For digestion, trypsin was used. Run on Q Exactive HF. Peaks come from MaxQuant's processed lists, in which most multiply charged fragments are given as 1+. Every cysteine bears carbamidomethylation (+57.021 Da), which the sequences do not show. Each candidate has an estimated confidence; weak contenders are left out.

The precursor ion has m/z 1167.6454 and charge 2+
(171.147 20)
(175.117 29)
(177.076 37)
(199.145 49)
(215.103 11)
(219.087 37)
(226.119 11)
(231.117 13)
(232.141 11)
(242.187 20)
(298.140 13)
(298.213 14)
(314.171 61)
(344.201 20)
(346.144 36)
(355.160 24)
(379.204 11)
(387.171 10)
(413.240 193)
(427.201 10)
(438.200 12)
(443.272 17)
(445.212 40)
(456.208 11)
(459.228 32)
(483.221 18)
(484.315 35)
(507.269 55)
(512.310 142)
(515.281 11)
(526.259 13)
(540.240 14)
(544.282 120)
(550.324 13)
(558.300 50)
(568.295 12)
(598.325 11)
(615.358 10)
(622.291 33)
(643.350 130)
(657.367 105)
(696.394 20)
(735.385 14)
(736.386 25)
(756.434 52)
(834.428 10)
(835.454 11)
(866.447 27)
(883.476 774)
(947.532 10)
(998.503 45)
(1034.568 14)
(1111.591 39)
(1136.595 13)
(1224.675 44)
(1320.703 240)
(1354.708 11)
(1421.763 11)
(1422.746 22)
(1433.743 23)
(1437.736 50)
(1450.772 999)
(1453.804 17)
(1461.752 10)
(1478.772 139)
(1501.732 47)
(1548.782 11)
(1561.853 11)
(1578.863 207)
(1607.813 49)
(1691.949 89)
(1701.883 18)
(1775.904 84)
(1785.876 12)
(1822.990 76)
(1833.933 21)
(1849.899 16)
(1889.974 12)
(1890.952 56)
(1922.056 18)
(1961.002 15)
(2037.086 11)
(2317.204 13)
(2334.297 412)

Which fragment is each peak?
175.12 is y1 | 883.48 is y8 | 998.50 is y9 | 1111.59 is y10 | 1224.68 is y11 | 1450.77 is y13 | 1578.86 is y14 | 1691.95 is y15 | 1822.99 is y16 | 1922.06 is y17 | 2037.09 is y18 | 199.15 is b2 | 298.21 is b3 | 413.24 is b4 | 512.31 is b5 | 643.35 is b6 | 756.43 is b7 | 866.45 is y8-NH3 | 1433.74 is y13-NH3 | 171.15 is a2 | 484.32 is a5 | 615.36 is a6 | 2334.30 is prec | 215.10 is internal VD | 226.12 is internal PQ | 231.12 is internal VM | 242.19 is internal LK | 314.17 is internal VVD | 344.20 is internal VML | 346.14 is internal DVM | 445.21 is internal VDVM | 459.23 is internal DVML

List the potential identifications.
VVVDVMLKPEILDPQGQAVQR
Confidence in the match: secure
Also possible: none in contention

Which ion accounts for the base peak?
That peak, m/z 1450.772, is y13: the last 13 residues (PEILDPQGQAVQR), charge 1+.